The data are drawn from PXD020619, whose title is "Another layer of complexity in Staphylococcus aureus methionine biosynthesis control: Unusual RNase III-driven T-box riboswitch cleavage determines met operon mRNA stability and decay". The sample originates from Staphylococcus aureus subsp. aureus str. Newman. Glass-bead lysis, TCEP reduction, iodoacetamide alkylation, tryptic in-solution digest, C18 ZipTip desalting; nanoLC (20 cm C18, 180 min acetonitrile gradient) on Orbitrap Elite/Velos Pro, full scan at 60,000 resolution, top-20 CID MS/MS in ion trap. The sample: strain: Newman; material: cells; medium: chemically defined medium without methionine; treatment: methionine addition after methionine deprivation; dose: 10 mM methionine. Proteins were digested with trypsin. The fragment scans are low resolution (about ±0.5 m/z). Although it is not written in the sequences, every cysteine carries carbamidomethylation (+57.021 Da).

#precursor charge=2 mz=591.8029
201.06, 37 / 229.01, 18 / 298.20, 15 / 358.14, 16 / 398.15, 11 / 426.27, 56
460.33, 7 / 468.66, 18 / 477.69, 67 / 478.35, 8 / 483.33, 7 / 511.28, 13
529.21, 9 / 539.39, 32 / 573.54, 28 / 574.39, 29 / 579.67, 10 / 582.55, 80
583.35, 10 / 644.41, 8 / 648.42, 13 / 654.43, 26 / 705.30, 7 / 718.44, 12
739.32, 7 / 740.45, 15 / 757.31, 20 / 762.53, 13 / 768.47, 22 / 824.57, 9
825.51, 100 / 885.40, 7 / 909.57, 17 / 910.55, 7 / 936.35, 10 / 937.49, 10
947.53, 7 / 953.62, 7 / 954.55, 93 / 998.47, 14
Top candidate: DIEGNDIQLR(+10.01)
Probability: 0.99
Modified residues: a heavy SILAC label on R10
Molecular formula: C42[13C]6H81N11[15N]4O19
Calculated monoisotopic mass: 1181.5916 Da
Error: -0.3 ppm
Bond coverage: 8 of 9
Ion assignments:
ion	m/z
a2	201.06
b2	229.01
y2	298.20
b3	358.14
b4-NH3	398.15
y3	426.27
y8(2+)	477.69
b5-H2O	511.28
b5	529.21
y4	539.39
precursor-H2O(2+)	582.55
b6	644.41
y5	654.43
b7-H2O	739.32
b7	757.31
y6	768.47
y7	825.51
b8	885.40
y8-NH3	937.49
y8	954.55
b9	998.47